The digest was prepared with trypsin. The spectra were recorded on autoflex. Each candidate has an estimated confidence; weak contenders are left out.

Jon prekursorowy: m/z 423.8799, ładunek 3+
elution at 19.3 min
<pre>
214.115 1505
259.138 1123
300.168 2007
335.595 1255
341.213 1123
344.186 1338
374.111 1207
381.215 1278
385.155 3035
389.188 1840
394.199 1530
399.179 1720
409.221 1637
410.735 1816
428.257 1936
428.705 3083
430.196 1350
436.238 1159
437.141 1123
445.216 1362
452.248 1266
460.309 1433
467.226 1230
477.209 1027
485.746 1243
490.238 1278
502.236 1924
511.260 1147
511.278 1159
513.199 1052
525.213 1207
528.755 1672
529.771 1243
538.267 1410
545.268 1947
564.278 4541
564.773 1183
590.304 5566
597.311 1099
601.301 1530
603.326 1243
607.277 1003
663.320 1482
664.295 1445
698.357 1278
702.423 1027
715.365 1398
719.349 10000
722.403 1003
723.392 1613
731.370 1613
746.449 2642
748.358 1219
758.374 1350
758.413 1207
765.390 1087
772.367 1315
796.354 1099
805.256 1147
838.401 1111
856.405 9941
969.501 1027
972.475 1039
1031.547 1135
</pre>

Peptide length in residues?
12 residues long.

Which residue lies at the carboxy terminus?
Arginine, R.

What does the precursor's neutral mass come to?
(m/z − 1.00728) × 3 = 1268.618 Da.

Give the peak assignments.
- 590.30: y5
- 719.35: y6
- 856.41: y7
- 428.71: y7 2+
- 969.50: y8
- 528.76: y9 2+
- 564.28: y10 2+
- 214.12: b3
- 300.17: y3-NH3
- 838.40: y7-H2O

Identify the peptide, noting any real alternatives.
AAASLHELC[Carbamidomethyl]AAR [high, 99%]